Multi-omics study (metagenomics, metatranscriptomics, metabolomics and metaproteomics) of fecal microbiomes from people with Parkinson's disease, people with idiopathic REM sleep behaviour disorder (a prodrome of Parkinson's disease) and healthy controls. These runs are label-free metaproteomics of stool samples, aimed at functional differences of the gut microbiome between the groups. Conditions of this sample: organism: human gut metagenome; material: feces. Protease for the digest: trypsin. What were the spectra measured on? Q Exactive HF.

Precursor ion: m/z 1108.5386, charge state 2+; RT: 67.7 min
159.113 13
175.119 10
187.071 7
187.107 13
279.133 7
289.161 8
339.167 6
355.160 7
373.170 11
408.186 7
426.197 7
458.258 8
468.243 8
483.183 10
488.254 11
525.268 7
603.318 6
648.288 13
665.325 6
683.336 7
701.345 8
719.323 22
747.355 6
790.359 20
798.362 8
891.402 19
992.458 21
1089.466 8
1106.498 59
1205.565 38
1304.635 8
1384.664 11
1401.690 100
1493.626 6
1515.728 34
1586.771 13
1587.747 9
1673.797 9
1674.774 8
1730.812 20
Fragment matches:
1401.690: y13
1106.498: y10
1205.565: y11
1515.728: y14
719.323: y6
992.458: y9
1730.812: y17
790.359: y7
891.402: y8
648.288: y5
1586.771: y15
187.107: b2
159.113: a2
488.254: y4
1384.664: y13-NH3
373.170: b4
175.119: y1
1673.797: y16
701.345: b8
1304.635: y12
1089.466: y10-NH3
468.243: b5-H2O
289.161: y2
798.362: b9-NH3
525.268: b6-H2O
683.336: b8-H2O
355.160: b4-H2O
187.071: internal EG
Proposed sequence: SVEGLGSANPVVNTTAAC[Carbamidomethyl]AQNR (confidence 99%)
PTMs: carbamidomethylation on C18; Backbone bonds with an ion: 18 of 21